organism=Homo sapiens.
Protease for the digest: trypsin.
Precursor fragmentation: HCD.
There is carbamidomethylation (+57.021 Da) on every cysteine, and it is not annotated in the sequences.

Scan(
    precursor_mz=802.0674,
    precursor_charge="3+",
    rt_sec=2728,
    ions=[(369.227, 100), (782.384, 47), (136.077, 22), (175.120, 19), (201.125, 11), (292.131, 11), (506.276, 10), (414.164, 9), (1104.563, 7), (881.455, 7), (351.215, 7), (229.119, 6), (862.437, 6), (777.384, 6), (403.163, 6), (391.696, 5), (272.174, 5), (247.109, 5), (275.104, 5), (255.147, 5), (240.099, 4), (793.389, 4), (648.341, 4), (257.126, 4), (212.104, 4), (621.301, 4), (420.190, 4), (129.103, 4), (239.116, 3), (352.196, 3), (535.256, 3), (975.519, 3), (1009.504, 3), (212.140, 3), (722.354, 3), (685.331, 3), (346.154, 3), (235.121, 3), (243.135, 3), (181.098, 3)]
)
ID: DLVKENYLEYQQVPNSDPPR
P(correct): 0.99
Modified residues: none
Elemental formula: C106H162N28O36
Monoisotopic mass: 2403.1707 Da
Precursor mass error: +4.0 ppm
Explained intensity: 81%
Source protein: Melanoma-associated antigen B10 (MAGEB10, Q96LZ2)
Residues: 251-270
Order not shown by the fragments: D1-L2, V3-Y7, Y10-Q11, N15-D17
Interpreted peaks:
y1+: 175.120
y2+: 272.174
y3+: 369.227
y6+: 685.331
y7+: 782.384
y7++: 391.696
y8+: 881.455
y9+: 1009.504
b2+: 229.119
b7+: 862.437
b8+: 975.519
b9+: 1104.563
y2-NH3+: 255.147
y3-H2O+: 351.215
y3-NH3+: 352.196
a2+: 201.125
int. PN: 212.104
int. LE: 243.135
int. QQ: 257.126
int. YQ: 292.131
int. PNSD: 414.164
int. YQQ: 420.190
int. KENY: 535.256
immonium Y: 136.077